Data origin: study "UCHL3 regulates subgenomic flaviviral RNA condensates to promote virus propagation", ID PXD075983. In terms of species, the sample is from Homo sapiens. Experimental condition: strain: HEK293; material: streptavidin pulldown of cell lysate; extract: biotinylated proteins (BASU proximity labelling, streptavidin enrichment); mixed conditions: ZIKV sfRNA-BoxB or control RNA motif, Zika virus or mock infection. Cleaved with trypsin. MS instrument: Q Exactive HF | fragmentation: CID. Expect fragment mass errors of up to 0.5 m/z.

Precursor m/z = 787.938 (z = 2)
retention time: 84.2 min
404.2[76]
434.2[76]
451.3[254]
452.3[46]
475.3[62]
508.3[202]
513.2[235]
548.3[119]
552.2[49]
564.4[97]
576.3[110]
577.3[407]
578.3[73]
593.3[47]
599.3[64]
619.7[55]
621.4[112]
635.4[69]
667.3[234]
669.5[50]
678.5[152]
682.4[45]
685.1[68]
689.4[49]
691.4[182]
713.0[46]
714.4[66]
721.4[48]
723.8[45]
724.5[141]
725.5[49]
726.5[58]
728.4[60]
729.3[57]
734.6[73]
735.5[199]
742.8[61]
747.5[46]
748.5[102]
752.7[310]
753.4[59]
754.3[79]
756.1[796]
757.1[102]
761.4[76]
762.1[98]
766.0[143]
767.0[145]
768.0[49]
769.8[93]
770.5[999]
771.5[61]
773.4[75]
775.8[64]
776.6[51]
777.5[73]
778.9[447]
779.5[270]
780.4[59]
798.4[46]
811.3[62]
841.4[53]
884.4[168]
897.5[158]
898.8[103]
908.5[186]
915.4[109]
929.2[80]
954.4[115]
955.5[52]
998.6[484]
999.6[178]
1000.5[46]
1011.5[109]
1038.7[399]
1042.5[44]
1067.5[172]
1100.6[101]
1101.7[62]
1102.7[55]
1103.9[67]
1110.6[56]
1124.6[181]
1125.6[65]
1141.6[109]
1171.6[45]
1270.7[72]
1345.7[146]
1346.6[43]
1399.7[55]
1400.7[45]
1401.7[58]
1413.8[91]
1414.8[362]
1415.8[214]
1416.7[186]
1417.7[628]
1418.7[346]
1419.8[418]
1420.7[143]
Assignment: [TMTpro]-C[Carbamidomethyl]SDSSLLGK[TMTpro] (probable, 90%)
Mods: a TMTpro tag on the N-terminus, carbamidomethylation on C1 and a TMTpro tag on K9 | Molecular formula: C54[13C]14H117N13[15N]4O22S | Explained intensity: 17% | Backbone bonds with an ion: 8 of 8 | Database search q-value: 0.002 | Taxon: Homo sapiens | Observed mass: 1573.861 Da
Assignments:
* 451.3 = y1 +K[TMTpro]
* 508.3 = y2 +G
* 621.4 = y3 +L
* 734.6 = y4 +L
* 908.5 = y6 +SS
* 1110.6 = y8 +SD
* 552.2 = b2 +[TMTpro]-C[Carbamidomethyl]S
* 667.3 = b3 +D
* 754.3 = b4 +S
* 841.4 = b5 +S
* 954.4 = b6 +L
* 1067.5 = b7 +L
* 1124.6 = b8 +G
* 434.2 = y1-NH3
* 778.9 = prec-H2O^2+
* 452.3 = y1 13C
* 955.5 = b6 13C
* 1125.6 = b8 13C